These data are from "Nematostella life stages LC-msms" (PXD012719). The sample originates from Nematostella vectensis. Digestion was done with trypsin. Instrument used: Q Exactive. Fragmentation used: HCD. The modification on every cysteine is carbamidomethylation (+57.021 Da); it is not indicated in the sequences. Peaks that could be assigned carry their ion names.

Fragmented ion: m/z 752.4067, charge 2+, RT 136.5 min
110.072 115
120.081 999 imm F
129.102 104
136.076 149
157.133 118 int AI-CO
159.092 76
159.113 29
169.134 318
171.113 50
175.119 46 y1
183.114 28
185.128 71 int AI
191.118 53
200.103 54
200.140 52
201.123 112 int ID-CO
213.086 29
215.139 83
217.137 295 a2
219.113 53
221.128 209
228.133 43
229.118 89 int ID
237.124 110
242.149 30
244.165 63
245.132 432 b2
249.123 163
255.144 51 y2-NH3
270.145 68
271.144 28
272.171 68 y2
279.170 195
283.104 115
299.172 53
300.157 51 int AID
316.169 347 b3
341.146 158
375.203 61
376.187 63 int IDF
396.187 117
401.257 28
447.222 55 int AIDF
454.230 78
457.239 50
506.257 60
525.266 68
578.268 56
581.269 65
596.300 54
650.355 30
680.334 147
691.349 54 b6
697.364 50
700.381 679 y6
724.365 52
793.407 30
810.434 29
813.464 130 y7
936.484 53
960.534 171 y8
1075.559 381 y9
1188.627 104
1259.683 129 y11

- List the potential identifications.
  LMAIDFLPSMLPR 99%

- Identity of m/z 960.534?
  At m/z 960.534: y8, corresponding to the last 8 residues (FLPSMLPR), charge 1+.

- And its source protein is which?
  Saccharopine dehydrogenase [NAD(+), L-lysine-forming] (NEMVEDRAFT_v1g165768, A7S2W5), residues 319 to 331.

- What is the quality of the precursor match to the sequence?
  -0.1 ppm, based on a calculated m/z of 752.4067.